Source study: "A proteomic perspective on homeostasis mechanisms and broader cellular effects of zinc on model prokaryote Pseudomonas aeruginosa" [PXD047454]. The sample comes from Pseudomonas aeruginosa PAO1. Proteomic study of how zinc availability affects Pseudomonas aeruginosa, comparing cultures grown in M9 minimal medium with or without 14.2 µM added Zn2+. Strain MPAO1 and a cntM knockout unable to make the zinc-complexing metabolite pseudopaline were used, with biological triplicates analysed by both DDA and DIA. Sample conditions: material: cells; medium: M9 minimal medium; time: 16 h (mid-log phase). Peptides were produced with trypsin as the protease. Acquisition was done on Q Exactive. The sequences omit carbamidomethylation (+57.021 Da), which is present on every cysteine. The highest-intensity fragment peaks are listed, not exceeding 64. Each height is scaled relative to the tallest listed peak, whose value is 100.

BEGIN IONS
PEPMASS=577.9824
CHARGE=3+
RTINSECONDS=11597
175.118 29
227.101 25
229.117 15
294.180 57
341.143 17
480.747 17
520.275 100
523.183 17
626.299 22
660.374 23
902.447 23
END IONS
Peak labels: 294.180 is y2 +FK, 520.275 is y4 +PE, 341.143 is b3 +NPE, 227.101 is internal PE
Putative IDs:
#1 NPEIGGLLTFGIPEFK | 60%